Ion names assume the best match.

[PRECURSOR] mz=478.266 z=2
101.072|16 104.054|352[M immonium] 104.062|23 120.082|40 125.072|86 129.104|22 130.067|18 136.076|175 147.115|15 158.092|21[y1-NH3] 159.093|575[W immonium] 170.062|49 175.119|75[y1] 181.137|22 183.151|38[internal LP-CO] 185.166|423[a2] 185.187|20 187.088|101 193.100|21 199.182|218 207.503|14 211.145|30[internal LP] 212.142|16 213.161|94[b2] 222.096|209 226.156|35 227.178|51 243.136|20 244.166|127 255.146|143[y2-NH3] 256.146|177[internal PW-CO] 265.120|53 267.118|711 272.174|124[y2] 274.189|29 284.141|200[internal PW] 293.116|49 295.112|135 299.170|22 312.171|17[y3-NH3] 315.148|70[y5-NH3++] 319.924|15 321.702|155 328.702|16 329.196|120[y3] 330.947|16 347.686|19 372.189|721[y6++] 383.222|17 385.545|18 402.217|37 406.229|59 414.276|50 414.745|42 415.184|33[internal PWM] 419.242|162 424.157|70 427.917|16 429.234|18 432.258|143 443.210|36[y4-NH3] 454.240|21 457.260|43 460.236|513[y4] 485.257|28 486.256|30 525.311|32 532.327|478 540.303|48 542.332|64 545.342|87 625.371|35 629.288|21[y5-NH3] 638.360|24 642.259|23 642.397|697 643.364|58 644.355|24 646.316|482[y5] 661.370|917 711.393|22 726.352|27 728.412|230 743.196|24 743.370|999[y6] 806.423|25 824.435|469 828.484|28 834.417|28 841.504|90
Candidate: VLPWMGPR
Match probability: 99%
PTMs: none; Formula: C45H70N12O9S; Theoretical neutral mass: 954.5109 Da; Explained intensity: 44%; Bonds covered: 6 of 7; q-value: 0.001; Protein match: Ribonuclease II (C3Y92_18770, A0A4P6HUK2); Position in protein: 51-58; Observed mass: 954.517 Da; Residues whose order the peaks leave open: V1-L2
Probable co-eluting peptide: MYELFPR (2+), giving 295.112 = b2, 419.242 = y3, 424.157 = b3, 532.327 = y4, 661.370 = y5, 824.435 = y6

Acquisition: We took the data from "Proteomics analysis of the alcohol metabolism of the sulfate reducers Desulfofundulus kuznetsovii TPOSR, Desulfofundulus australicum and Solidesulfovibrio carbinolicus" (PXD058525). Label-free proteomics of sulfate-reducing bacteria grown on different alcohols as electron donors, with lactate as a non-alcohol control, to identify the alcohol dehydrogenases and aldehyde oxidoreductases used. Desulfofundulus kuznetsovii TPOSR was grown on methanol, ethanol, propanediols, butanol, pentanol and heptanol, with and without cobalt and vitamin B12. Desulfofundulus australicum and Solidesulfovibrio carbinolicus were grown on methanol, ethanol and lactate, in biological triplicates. Conditions of this sample: material: cells; genotype: wild type; treatment: electron donor: ethanol; dose: 20 mM; medium: sulfate basal medium with cobalt and vitamin B12; time: mid-exponential phase. The digestion used trypsin. Data were collected with HCD fragmentation on Orbitrap Exploris 480.